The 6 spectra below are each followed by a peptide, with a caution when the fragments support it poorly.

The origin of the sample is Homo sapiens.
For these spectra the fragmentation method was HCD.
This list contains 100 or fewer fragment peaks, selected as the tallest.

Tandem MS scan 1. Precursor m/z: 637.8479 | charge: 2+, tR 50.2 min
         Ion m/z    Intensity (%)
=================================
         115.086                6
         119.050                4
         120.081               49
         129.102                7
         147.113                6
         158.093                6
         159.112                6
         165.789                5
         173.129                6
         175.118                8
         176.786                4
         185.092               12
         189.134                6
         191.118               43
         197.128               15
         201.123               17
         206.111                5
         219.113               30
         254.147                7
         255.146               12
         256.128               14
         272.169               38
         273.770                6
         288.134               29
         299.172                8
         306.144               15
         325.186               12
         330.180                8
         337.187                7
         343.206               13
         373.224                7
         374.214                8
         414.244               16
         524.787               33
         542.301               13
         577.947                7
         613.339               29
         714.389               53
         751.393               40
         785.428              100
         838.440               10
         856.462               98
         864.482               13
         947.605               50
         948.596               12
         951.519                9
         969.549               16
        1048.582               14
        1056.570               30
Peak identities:
y1: 175.118
y2: 272.169
y3: 343.206
y4: 414.244
y5: 542.301
y6: 613.339
y7: 714.389
y8: 785.428
y9: 856.462
y10: 969.549
y11: 1056.570
b2: 219.113
b3: 306.144
y1-17: 158.093
y2-17: 255.146
y9-18: 838.440
y10-18: 951.519
b3-18: 288.134
a2: 191.118
int(SL-28): 173.129
int(SL): 201.123
imm. F: 120.081
Best hit: AFSLAATAQAAPR [0.99]

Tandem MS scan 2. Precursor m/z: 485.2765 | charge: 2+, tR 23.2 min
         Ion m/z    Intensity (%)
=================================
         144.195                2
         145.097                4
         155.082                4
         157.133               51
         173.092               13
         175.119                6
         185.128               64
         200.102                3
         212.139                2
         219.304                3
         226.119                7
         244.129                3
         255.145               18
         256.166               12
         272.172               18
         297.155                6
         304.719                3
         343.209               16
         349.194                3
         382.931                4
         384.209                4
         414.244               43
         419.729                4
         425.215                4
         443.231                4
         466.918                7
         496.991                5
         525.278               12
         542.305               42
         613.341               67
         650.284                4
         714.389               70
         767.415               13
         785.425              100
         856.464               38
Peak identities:
y1: 175.119
y2: 272.172
y3: 343.209
y4: 414.244
y5: 542.305
y6: 613.341
y7: 714.389
y8: 785.425
y9: 856.464
b2: 185.128
b3: 256.166
y2-17: 255.145
y5-17: 525.278
y8-18: 767.415
y8-18^2+: 384.209
y9-18^2+: 419.729
a2: 157.133
int(AT-28): 145.097
int(AT-18): 155.082
int(AT): 173.092
int(AQ): 200.102
int(AAT-18): 226.119
int(AAT): 244.129
Best hit: LAATAQAAPR [0.99]

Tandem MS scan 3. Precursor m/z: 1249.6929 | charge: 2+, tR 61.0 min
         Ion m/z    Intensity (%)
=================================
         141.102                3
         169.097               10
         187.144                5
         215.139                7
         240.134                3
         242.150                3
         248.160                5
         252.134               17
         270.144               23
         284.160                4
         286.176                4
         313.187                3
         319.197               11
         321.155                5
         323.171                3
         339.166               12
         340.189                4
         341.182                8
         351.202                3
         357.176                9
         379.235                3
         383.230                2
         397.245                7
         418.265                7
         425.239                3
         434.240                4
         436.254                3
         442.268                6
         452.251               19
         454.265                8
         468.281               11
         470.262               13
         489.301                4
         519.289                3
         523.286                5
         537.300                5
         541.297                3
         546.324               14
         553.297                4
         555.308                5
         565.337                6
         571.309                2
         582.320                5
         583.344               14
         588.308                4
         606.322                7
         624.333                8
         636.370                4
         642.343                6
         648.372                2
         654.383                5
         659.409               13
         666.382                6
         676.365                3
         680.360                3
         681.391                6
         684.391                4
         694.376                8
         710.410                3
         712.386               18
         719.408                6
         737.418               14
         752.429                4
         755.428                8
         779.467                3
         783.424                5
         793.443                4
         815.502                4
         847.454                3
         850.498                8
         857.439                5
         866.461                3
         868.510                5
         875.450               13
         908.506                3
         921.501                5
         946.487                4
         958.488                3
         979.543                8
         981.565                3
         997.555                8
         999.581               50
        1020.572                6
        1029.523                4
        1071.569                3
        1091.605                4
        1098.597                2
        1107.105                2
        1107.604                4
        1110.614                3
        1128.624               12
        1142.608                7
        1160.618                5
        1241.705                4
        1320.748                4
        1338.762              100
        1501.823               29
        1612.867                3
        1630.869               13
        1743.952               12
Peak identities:
y2: 248.160
y3: 319.197
y4: 418.265
y5: 489.301
y6: 546.324
y7: 659.409
y9: 815.502
y11: 999.581
y12: 1128.624
y13: 1241.705
y14: 1338.762
y15: 1501.823
y16: 1630.869
y17: 1743.952
y22^2+: 1107.105
b2: 215.139
b3: 286.176
b4: 383.230
b5: 454.265
b6: 555.308
b7: 642.343
b8: 755.428
b9: 868.510
b10: 997.555
b11: 1160.618
y11-18: 981.565
y12-18: 1110.614
y14-18: 1320.748
y16-18: 1612.867
y22-17^2+: 1098.597
b5-18: 436.254
b6-18: 537.300
b7-18: 624.333
b8-18: 737.418
b9-18: 850.498
b10-18: 979.543
a2: 187.144
int(AP-28): 141.102
int(AP): 169.097
int(APA): 240.134
int(LGA): 242.150
int(PAT-18): 252.134
int(PAT): 270.144
int(PIE): 340.189
int(APAT): 341.182
int(PATS): 357.176
int(PATSI): 470.262
int(PATSIL): 583.344
y22^2+ M+1: 1107.604
Best hit: TLAPATSILEYPIEPSGVLGAVATK [0.99]

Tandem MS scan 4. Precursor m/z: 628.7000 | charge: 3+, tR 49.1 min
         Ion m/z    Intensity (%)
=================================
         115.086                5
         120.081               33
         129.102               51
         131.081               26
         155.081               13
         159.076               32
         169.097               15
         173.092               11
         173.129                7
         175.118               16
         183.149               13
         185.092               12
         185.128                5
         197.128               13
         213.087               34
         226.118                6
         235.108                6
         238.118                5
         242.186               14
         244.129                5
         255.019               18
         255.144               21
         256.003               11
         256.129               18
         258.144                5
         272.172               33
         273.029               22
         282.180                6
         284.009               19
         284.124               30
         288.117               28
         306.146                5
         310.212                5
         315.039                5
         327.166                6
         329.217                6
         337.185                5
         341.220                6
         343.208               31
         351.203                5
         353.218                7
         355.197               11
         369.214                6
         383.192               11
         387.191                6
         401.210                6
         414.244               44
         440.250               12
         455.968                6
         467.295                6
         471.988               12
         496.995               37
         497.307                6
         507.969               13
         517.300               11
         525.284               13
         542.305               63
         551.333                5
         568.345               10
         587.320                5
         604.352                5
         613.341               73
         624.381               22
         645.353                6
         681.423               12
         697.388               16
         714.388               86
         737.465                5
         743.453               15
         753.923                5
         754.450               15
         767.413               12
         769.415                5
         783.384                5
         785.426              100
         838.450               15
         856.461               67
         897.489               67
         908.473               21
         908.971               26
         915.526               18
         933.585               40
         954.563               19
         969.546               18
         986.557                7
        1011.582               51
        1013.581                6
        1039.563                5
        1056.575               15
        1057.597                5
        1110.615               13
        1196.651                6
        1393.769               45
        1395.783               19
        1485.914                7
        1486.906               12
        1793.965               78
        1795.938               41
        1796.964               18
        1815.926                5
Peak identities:
y1: 175.118
y2: 272.172
y3: 343.208
y4: 414.244
y5: 542.305
y6: 613.341
y7: 714.388
y8: 785.426
y9: 856.461
y10: 969.546
y11: 1056.575
b2: 242.186
b3: 329.217
b5: 497.307
b7: 681.423
b7^2+: 341.220
b9: 915.526
y2-17: 255.144
y8-18: 767.413
y9-18: 838.450
b10-17: 1011.582
int(AT-18): 155.081
int(PA): 169.097
int(AT): 173.092
int(SP): 185.092
int(AL): 185.128
int(AAT-18): 226.118
int(FS): 235.108
int(SPA-18): 238.118
int(AAT): 244.129
int(SPA): 256.129
int(PAL): 282.180
int(AFS): 306.146
int(PALA): 353.218
int(SPAL): 369.214
int(PALAFS): 587.320
imm. F: 120.081
Best hit: IKSPALAFSLAATAQAAPR [0.90]

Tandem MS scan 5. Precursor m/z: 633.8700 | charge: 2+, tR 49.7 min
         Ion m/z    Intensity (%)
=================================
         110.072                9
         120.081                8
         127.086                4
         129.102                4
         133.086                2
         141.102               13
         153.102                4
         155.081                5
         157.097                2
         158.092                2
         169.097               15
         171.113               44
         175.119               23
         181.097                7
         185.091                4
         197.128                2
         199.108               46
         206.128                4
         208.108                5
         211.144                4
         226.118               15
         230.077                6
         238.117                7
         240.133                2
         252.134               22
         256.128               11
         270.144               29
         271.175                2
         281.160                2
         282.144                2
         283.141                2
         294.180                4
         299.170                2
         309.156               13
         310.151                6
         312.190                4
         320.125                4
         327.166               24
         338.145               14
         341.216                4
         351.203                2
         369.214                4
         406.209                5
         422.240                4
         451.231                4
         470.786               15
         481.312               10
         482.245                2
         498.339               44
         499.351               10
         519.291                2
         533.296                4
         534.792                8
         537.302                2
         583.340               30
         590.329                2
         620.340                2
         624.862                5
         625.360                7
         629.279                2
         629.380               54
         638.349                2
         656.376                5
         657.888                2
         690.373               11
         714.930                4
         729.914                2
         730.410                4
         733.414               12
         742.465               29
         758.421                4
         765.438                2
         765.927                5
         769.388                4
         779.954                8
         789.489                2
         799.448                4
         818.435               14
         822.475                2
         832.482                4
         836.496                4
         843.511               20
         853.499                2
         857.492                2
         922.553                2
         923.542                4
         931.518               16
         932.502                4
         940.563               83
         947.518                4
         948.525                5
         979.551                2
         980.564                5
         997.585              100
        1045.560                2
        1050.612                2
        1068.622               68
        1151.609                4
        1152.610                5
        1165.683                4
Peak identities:
y1: 175.119
y4: 498.339
y5: 629.380
y6: 742.465
y7: 843.511
y8: 940.563
y8^2+: 470.786
y9: 997.585
y10: 1068.622
y11: 1165.683
y11^2+: 583.340
b2: 199.108
b3: 270.144
b4: 327.166
b7: 638.349
b8: 769.388
y1-17: 158.092
y2-17: 271.175
y4-17: 481.312
y8-18: 922.553
y8-17: 923.542
y9-17: 980.564
y10-18: 1050.612
b2-18: 181.097
b3-18: 252.134
b4-18: 309.156
b5-18: 406.209
b7-18: 620.340
a2: 171.113
a4: 299.170
parent-18^2+: 624.862
int(GP-28): 127.086
int(PA-28): 141.102
int(GP): 155.081
int(PA): 169.097
int(PL): 211.144
int(PAG): 226.118
int(GPT-18): 238.117
int(GPT): 256.128
int(PTI-18): 294.180
int(PTI): 312.190
int(GPTI): 369.214
int(PAGPTI): 537.302
parent-18^2+ M+1: 625.360
Best hit: TPAGPTIMPLIR [0.90]

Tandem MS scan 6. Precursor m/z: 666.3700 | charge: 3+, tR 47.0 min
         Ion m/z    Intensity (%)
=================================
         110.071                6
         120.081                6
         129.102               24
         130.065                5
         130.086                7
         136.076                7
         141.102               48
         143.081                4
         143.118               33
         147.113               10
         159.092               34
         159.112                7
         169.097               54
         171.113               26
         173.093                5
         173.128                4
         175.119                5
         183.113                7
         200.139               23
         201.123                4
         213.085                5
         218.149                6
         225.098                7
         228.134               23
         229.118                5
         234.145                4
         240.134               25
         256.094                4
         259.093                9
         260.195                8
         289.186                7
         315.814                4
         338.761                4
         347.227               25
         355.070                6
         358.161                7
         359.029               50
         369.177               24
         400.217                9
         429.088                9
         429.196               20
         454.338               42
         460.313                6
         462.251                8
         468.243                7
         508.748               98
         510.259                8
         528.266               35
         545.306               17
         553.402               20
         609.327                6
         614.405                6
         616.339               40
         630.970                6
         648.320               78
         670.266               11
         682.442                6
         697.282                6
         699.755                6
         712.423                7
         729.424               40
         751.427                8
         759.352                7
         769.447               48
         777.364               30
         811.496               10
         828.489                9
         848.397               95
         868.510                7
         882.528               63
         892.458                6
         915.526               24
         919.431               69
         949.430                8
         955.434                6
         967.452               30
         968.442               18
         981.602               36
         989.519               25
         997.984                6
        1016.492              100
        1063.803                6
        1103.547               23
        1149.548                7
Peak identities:
y1: 147.113
y2: 260.195
y3: 347.227
y4: 462.251
y6: 648.320
y7: 777.364
y8: 848.397
y9: 919.431
y10: 1016.492
y10^2+: 508.748
b4: 528.266
b6: 769.447
b7: 882.528
b8: 981.602
y1-18: 129.102
y1-17: 130.086
y7-18: 759.352
b4-18: 510.259
b6-18: 751.427
int(PA-28): 141.102
int(AA): 143.081
int(PA): 169.097
int(SL-28): 173.128
int(SL-18): 183.113
int(SL): 201.123
int(EV): 229.118
int(PAA): 240.134
int(PAAE): 369.177
int(KLLV): 454.338
Best hit: [Acetyl]-EEVKKLLVPAAEGEDSLK [0.75]; alternatively EEVK[Acetyl]KLLVPAAEGEDSLK [0.05]; alternatively EEVKK[Acetyl]LLVPAAEGEDSLK [0.05]
The doubt is over which residue is modified.